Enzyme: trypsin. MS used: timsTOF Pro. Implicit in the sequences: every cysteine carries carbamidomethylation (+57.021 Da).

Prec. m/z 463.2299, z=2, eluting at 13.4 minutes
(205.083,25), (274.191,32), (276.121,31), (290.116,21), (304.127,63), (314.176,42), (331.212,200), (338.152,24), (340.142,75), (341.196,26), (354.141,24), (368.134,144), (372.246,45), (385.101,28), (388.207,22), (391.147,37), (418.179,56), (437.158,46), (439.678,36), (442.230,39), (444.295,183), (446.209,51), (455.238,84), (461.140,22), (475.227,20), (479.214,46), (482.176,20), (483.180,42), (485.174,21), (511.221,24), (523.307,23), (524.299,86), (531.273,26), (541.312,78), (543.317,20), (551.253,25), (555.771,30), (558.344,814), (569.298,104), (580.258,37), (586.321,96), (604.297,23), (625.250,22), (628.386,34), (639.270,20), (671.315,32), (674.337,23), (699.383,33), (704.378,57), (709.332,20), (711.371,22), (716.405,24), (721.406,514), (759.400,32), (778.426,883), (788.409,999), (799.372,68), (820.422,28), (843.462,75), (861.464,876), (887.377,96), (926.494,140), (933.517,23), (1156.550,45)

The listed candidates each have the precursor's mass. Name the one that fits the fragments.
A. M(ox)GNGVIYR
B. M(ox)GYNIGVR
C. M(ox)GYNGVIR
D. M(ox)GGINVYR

M(ox)GYNIGVR, candidate B. How many b and y ions match? 2 for A, 8 for B, 6 for C and 2 for D.

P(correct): 0.99
Marked peaks:
mz,ion
274.19,y2
331.21,y3
340.14,a3
368.13,b3
418.18,b4-CH4SO
444.30,y4
482.18,b4
541.31,y5-NH3
558.34,y5
704.38,y6-NH3
721.41,y6
778.43,y7